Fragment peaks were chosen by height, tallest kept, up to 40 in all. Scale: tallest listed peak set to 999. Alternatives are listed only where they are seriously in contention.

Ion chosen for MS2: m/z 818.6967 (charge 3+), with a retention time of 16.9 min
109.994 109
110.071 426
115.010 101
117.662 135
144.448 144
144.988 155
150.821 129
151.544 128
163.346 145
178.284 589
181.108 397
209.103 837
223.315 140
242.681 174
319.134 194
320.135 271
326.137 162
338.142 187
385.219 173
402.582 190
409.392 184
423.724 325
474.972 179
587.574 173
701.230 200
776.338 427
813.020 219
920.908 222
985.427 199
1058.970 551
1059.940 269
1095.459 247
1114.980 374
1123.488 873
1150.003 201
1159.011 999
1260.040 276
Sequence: HAEFESQC(+57.02)AQYAADRREEEK, 90%
Molecular formula: C101H152N32O38S
Precursor mass error: +0.7 ppm
Matched intensity: 57%
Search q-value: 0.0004
Protein match: Neurobeachin (NBEA, Q8NFP9)
Taxon: Homo sapiens
Precursor neutral mass: 2453.068 Da
Order taken from the database: S6-D14, R15-K20
Fragment ions: 110.071 immonium H | 181.108 a2 | 209.103 b2 | 320.135 b3-H2O | 338.142 b3 | 423.724 y6++ | 813.020 p-NH3+++ | 920.908 y15++ | 985.427 y16++ | 1058.970 y17++ | 1114.980 y18-NH3++ | 1123.488 y18++ | 1150.003 y19-H2O++ | 1159.011 y19++

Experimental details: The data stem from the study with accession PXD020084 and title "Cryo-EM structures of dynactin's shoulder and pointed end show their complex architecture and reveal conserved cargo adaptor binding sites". Organism of origin: Homo sapiens. The digestion used trypsin. Instrument = Orbitrap Fusion Lumos.